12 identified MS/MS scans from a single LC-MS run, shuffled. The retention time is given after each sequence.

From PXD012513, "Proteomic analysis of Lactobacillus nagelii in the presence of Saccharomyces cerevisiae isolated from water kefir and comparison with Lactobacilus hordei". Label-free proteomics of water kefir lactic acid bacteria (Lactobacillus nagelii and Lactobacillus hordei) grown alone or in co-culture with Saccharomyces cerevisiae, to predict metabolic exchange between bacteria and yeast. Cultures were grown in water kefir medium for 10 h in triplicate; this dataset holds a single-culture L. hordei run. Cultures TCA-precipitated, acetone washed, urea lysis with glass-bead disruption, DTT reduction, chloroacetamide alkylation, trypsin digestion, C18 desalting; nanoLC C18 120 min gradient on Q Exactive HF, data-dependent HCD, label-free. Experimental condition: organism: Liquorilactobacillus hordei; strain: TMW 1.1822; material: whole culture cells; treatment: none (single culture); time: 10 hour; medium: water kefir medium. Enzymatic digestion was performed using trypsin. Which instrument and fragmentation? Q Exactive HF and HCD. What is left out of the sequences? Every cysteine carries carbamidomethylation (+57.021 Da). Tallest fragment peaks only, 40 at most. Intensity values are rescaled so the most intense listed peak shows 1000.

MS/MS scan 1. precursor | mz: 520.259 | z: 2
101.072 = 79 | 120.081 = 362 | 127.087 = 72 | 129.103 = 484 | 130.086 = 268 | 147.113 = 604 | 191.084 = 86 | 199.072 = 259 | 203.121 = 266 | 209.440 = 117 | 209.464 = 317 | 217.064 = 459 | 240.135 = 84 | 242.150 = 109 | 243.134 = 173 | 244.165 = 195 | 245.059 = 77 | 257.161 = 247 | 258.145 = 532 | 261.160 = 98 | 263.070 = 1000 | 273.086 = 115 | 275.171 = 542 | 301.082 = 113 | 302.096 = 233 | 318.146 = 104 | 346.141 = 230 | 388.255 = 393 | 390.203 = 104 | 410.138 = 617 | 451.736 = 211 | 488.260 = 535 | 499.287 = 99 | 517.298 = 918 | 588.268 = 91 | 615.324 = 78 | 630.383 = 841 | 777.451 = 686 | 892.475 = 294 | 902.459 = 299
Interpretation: M[Oxidation]DFIEIQK
Estimated confidence: very strong
Marked peaks:
mz,ion
101.07,Q immonium
120.08,F immonium
129.10,y1-H2O
130.09,y1-NH3
147.11,y1
199.07,b2-CH4SO
242.15,internal-IQ
243.13,internal-IE
245.06,b2-H2O
257.16,y2-H2O
258.15,y2-NH3
261.16,internal-FI
263.07,b2
275.17,y2
346.14,b3-CH4SO
388.26,y3
390.20,internal-FIE
410.14,b3
488.26,p-CH4SO 2+
499.29,y4-H2O
517.30,y4
588.27,b5-CH4SO
630.38,y5
777.45,y6
892.48,y7
Elution time: 63.1 minutes

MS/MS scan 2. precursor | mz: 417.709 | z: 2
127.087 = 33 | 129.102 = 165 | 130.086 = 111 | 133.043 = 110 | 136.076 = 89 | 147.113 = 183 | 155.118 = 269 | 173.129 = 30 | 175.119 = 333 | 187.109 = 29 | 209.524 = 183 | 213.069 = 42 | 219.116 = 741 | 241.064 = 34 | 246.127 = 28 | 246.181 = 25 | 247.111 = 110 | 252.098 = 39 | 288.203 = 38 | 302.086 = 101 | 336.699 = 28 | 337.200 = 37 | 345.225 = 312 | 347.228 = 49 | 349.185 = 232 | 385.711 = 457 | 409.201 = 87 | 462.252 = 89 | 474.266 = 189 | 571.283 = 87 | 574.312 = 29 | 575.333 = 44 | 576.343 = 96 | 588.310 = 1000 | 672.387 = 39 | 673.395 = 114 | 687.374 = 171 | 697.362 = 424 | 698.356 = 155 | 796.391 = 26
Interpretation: M[Oxidation]VNEGIR
Estimated confidence: very strong
Marked peaks:
mz,ion
175.12,y1
219.12,a2
247.11,b2
288.20,y2
345.23,y3
385.71,p-CH4SO 2+
409.20,p-NH3 2+
474.27,y4
571.28,y5-NH3
588.31,y5
687.37,y6
Elution time: 32.1 minutes

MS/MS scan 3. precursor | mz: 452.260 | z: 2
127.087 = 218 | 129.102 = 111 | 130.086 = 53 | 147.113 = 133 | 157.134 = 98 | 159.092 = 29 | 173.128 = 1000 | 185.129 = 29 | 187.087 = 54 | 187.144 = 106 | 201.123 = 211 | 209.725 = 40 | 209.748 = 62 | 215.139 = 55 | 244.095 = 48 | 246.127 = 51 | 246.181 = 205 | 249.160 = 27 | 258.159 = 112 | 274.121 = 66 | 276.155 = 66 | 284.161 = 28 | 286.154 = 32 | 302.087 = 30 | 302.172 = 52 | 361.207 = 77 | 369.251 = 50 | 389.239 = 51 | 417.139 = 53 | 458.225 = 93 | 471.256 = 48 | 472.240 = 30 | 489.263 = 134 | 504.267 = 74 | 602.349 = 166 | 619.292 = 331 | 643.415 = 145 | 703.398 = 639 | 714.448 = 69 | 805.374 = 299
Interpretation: SLTIQDVK
Estimated confidence: very strong
Marked peaks:
mz,ion
129.10,y1-H2O
130.09,y1-NH3
147.11,y1
173.13,a2
187.14,internal-LT-CO
201.12,b2
215.14,internal-LT
244.10,internal-QD
246.18,y2
284.16,b3-H2O
302.17,b3
361.21,y3
458.23,internal-TIQD
471.26,y4-H2O
472.24,y4-NH3
489.26,y4
602.35,y5
703.40,y6
Further peaks fit a co-eluting peptide: VWDDIEK (2+, m/z 452.72): y2 276.16, b2 286.15, y3 389.24, y4 504.27, y5 619.29, y6 805.37
Elution time: 52.3 minutes

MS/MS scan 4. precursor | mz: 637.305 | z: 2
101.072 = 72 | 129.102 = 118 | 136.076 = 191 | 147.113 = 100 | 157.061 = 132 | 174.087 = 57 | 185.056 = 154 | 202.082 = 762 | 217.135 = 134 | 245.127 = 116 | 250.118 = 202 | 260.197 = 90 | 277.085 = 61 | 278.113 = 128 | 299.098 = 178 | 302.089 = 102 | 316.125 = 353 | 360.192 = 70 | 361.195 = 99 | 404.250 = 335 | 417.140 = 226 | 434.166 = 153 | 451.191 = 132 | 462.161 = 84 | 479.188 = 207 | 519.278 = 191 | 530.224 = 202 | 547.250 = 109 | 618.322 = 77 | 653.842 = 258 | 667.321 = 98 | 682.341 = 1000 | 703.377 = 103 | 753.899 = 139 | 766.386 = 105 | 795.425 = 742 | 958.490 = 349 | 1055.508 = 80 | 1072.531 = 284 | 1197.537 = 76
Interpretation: SNNYIYDGSLK
Estimated confidence: very strong
Marked peaks:
mz,ion
129.10,y1-H2O
136.08,Y immonium
147.11,y1
174.09,a2
185.06,b2-NH3
202.08,b2
250.12,internal-NY-CO
260.20,y2
278.11,internal-NY
299.10,b3-NH3
316.13,b3
404.25,y4
451.19,a4
462.16,b4-NH3
479.19,b4
519.28,y5
682.34,y6
795.43,y7
958.49,y8
1055.51,y9-NH3
1072.53,y9
Elution time: 58.6 minutes

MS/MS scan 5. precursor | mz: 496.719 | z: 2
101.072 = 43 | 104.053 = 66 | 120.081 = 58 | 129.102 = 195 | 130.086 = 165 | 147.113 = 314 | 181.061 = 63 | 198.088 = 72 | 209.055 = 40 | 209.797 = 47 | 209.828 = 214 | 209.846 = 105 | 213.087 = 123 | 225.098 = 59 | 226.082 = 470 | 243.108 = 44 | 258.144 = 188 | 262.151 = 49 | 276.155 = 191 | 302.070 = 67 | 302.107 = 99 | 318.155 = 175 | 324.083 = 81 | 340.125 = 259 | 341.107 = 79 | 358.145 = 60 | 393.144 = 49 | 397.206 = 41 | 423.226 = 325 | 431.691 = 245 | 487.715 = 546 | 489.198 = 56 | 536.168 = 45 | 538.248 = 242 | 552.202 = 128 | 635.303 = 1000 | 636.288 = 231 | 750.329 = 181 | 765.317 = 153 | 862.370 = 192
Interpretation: QNDPDFEK
Estimated confidence: very strong
Marked peaks:
mz,ion
101.07,a1
120.08,F immonium
129.10,y1-H2O
130.09,y1-NH3
147.11,y1
213.09,internal-DP
225.10,b2-H2O
226.08,b2-NH3
243.11,b2
258.14,y2-H2O
276.16,y2
318.16,y5 2+
340.13,b3-H2O
341.11,b3-NH3
423.23,y3
487.72,p-H2O 2+
489.20,internal-PDFE
538.25,y4
552.20,b5-H2O
635.30,y5
750.33,y6
Elution time: 30.5 minutes

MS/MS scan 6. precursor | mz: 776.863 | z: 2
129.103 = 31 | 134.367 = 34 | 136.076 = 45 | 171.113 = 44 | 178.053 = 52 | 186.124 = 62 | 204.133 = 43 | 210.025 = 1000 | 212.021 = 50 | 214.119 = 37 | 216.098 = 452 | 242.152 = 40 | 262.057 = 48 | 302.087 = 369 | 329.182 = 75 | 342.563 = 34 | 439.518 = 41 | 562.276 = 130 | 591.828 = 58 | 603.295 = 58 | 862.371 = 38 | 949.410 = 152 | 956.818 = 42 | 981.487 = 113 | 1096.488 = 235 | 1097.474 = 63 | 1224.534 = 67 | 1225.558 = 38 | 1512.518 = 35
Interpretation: TNIQFSNADHSYR
Estimated confidence: very strong
Marked peaks:
mz,ion
136.08,Y immonium
216.10,b2
329.18,b3
562.28,y4
862.37,y7
949.41,y8
1096.49,y9
1224.53,y10
Elution time: 46.0 minutes

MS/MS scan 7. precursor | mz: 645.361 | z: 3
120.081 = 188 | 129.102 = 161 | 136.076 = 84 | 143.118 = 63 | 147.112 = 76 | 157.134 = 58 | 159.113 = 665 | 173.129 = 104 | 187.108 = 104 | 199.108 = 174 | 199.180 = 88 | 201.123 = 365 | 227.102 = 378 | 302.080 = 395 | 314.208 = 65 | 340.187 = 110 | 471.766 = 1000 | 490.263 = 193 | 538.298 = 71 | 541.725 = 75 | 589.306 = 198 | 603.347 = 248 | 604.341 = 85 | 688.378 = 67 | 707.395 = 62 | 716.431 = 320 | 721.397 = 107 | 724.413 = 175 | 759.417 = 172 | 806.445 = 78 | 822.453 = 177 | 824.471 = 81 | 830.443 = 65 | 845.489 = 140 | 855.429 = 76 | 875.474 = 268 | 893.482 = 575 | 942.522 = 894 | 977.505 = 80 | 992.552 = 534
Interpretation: SVGINHITAVPELINTQK
Estimated confidence: very strong
Marked peaks:
mz,ion
129.10,y1-H2O
147.11,y1
159.11,a2
187.11,b2
199.11,internal-PE-CO
227.10,internal-PE
340.19,internal-PEL
471.77,y8 2+
490.26,y4
603.35,y5
716.43,y6
721.40,b7
822.45,b8
830.44,b16 2+
875.47,b9-H2O
893.48,b9
942.52,y8
992.55,b10
Elution time: 80.9 minutes

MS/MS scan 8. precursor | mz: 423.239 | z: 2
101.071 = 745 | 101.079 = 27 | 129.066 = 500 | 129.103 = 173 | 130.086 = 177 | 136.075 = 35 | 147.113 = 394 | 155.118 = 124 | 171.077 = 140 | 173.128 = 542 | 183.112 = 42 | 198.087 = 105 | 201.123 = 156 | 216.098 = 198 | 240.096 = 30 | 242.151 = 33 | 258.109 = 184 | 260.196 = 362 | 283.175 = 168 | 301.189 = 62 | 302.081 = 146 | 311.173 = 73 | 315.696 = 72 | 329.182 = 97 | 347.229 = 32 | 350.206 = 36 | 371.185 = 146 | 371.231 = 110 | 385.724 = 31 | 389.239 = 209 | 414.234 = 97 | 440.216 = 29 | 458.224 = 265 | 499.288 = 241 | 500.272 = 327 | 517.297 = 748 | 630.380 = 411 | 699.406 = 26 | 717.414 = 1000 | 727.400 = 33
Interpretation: GASLQEIK
Estimated confidence: very strong
Marked peaks:
mz,ion
101.07,a2
129.07,b2
129.10,y1-H2O
130.09,y1-NH3
147.11,y1
173.13,internal-SL-CO
183.11,internal-SL-H2O
198.09,b3-H2O
201.12,internal-SL
216.10,b3
240.10,internal-QE-H2O
242.15,internal-LQ
258.11,internal-QE
260.20,y2
301.19,a4
311.17,b4-H2O
315.70,y5 2+
329.18,b4
350.21,y6-H2O 2+
371.23,y3-H2O
385.72,y7-H2O 2+
389.24,y3
414.23,p-H2O 2+
440.22,b5-NH3
458.22,internal-SLQE
499.29,y4-H2O
500.27,y4-NH3
517.30,y4
630.38,y5
699.41,y6-H2O
717.41,y6
Elution time: 39.5 minutes

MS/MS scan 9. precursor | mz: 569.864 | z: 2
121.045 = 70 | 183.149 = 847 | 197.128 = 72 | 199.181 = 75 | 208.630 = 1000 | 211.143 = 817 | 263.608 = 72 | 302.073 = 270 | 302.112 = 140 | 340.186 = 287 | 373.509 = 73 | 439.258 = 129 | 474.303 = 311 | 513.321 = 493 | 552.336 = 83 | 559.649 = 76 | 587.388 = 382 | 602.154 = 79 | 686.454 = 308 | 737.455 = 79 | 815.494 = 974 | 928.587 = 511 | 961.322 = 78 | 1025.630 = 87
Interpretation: IPELVAKLQK
Estimated confidence: very strong
Marked peaks:
mz,ion
183.15,a2
211.14,b2
340.19,b3
513.32,y9 2+
552.34,b5
587.39,y5
686.45,y6
928.59,y8
1025.63,y9
Elution time: 104.8 minutes

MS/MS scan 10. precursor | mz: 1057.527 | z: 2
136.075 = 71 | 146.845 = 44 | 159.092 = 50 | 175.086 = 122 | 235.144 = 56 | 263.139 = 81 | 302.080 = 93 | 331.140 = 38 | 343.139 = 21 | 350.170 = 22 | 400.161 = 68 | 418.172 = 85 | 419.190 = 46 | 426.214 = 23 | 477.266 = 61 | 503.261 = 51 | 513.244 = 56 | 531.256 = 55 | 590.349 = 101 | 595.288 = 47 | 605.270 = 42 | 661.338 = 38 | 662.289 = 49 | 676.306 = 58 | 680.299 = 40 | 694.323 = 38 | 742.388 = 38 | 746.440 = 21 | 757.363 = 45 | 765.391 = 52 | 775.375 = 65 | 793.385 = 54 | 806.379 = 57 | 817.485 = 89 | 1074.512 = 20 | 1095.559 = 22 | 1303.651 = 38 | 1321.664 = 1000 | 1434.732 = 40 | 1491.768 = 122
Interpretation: YVSSWGIPEYDAGVLTQTK
Estimated confidence: very strong
Marked peaks:
mz,ion
136.08,Y immonium
159.09,W immonium
235.14,a2
263.14,b2
331.14,internal-SWG
350.17,b3
418.17,internal-SSWG
419.19,b4-H2O
477.27,y4
590.35,y5
605.27,b5-H2O
661.34,y12 2+
662.29,b6-H2O
680.30,b6
746.44,y7
765.39,a7
775.38,b7-H2O
793.39,b7
817.49,y8
1095.56,y10
1303.65,y12-H2O
1321.66,y12
1434.73,y13
1491.77,y14
Elution time: 96.6 minutes

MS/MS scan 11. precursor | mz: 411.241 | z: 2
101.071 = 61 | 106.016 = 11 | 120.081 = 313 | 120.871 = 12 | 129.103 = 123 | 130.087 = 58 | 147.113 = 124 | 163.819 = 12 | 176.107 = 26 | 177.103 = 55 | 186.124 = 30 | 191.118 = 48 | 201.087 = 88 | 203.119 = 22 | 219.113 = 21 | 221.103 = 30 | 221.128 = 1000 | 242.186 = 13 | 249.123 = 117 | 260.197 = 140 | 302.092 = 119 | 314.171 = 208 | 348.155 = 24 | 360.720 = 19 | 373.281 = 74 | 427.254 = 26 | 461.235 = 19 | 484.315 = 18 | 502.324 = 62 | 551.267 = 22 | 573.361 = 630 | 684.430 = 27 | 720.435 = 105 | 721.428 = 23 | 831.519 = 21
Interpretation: TFAELLK
Estimated confidence: very strong
Marked peaks:
mz,ion
120.08,F immonium
129.10,y1-H2O
130.09,y1-NH3
147.11,y1
191.12,internal-FA-CO
201.09,internal-AE
219.11,internal-FA
221.13,a2
242.19,y2-H2O
249.12,b2
260.20,y2
314.17,internal-AEL
348.16,internal-FAE
360.72,y6 2+
373.28,y3
427.25,internal-AELL
484.32,y4-H2O
502.32,y4
573.36,y5
720.44,y6
Elution time: 74.9 minutes

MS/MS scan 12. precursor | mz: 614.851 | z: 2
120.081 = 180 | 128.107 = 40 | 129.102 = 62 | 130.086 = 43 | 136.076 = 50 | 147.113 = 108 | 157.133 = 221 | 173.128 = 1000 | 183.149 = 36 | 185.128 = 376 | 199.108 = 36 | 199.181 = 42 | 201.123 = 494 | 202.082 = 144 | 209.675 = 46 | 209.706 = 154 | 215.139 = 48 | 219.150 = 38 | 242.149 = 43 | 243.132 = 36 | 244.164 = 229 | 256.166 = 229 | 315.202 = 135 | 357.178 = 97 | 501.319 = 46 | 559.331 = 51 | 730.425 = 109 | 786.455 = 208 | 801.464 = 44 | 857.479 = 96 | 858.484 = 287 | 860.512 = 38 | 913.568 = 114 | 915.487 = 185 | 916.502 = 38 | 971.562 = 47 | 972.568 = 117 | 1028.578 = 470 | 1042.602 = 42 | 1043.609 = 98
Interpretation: TVLENIMLAPK
Estimated confidence: very strong
Marked peaks:
mz,ion
129.10,y1-H2O
130.09,y1-NH3
147.11,y1
157.13,internal-LA-CO
173.13,a2
185.13,internal-LA
201.12,b2
215.14,internal-LE-CO
243.13,internal-LE
244.16,y2
315.20,y3
357.18,internal-LEN
559.33,y5
786.46,y7
915.49,y8
1028.58,y9
Elution time: 89.8 minutes